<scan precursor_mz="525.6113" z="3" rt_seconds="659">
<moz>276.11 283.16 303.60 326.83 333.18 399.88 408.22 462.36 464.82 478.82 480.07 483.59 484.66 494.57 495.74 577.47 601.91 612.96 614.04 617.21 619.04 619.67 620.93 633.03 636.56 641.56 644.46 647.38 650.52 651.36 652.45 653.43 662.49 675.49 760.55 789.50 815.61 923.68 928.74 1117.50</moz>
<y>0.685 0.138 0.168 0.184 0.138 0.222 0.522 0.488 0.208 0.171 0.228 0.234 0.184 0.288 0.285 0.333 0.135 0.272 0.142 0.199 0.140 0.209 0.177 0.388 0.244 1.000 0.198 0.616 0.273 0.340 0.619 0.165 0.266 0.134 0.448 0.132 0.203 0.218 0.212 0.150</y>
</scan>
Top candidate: RLMNHYINKETR
Probability: 90%
Other candidates: none close
Molecular formula: C67H111N23O19S; Precursor error: -1.7 ppm; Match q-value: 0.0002; Taxon: Homo sapiens; Observed mass: 1573.812 Da
Assignments: 276.11: y2, 326.83: b5 2+, 408.22: b6 2+, 462.36: y7 2+, 464.82: b7 2+, 641.56: b10-H2O 2+, 644.46: y10-H2O 2+, 647.38: y5, 650.52: b10 2+, 652.45: b5, 760.55: y6, 815.61: b6, 923.68: y7, 928.74: b7

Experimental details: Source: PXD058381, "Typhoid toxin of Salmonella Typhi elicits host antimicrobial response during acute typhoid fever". Sample: Homo sapiens. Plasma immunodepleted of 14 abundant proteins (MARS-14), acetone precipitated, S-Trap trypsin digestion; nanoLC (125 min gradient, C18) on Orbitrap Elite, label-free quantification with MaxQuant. Sample conditions: material: blood plasma, immunodepleted of 14 abundant proteins. Digestion: trypsin. MS/MS on LTQ Orbitrap Elite, fragmentation by CID. Fragment masses are of low resolution, good to about 0.5 m/z.